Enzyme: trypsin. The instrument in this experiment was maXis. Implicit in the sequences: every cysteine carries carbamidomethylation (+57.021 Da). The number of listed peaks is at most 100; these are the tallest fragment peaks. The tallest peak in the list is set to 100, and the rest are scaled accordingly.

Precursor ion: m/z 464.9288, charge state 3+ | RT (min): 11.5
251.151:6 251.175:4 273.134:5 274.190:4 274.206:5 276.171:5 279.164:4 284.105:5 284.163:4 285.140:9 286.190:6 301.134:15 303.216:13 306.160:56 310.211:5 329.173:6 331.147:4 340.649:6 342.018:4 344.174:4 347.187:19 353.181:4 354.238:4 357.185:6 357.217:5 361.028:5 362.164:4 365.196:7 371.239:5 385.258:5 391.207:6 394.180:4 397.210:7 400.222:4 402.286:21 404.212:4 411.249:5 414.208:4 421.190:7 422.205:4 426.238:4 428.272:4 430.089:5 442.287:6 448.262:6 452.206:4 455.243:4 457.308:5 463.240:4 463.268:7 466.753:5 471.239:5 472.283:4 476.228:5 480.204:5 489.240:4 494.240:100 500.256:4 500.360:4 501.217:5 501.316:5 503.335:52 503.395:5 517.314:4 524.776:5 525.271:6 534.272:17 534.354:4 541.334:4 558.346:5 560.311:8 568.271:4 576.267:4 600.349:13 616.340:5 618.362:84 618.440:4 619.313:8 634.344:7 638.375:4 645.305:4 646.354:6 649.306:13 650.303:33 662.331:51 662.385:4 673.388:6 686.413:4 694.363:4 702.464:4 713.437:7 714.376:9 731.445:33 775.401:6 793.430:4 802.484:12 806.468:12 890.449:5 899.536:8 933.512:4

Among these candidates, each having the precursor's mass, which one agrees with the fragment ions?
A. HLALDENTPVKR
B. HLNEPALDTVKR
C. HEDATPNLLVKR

B, namely HLNEPALDTVKR. Per candidate, the matched b and y ions number 3 for A, 12 for B and 2 for C.

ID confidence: 99%
Fragment ions:
* 494.24 = b4
* 618.36 = y5
* 503.34 = y4
* 662.33 = b6
* 731.45 = y6
* 402.29 = y3
* 347.19 = b3-H2O
* 303.22 = y2
* 600.35 = y5-H2O
* 802.48 = y7
* 899.54 = y8
* 397.21 = internal-PALD
* 365.20 = b3
* 713.44 = y6-H2O
* 251.15 = b2
* 286.19 = y2-NH3
* 357.22 = y6-H2O^2+
* 385.26 = y3-NH3
* 890.45 = b8
* 476.23 = b4-H2O
* 645.31 = b6-NH3